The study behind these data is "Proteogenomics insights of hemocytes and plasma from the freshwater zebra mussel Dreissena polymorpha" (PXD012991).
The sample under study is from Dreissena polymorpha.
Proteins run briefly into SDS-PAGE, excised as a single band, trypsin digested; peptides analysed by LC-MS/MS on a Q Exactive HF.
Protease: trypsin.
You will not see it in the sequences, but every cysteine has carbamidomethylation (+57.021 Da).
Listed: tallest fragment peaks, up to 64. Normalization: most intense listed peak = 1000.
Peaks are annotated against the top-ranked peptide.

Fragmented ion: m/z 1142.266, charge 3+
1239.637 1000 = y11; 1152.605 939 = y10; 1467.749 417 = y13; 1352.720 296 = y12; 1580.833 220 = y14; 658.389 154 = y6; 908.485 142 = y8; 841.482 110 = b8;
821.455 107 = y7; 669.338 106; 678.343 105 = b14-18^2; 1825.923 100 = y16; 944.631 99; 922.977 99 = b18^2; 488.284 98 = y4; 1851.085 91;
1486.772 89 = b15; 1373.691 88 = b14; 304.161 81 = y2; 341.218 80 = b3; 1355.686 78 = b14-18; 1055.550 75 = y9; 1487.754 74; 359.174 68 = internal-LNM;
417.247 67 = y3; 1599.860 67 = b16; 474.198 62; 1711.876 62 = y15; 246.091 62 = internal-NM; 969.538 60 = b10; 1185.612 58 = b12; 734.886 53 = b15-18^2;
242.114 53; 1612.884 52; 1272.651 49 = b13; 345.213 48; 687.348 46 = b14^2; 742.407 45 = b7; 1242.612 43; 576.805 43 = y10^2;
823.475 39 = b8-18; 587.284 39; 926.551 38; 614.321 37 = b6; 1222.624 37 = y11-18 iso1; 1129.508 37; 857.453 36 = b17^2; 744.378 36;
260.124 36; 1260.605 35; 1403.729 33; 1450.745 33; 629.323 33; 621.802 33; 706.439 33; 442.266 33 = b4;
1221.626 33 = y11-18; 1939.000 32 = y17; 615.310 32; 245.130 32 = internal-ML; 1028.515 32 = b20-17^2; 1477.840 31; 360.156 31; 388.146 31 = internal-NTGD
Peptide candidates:
1. LINTGDKVGASESTLLNMLDISPFSYGLAIER, very high, 99%
PTMs: none
Formula: C151H246N38O50S
Calculated mass: 3423.7596 Da
Explained intensity: 83%
Source protein: Large ribosomal subunit protein uL10 (DPMN_073037, A0A9D4HDA6)
Taxon: Dreissena polymorpha
Order not fixed by the main ion series: L1-N3, G5-D6, G9-A10, S11-E12, G27-L28, E31-R32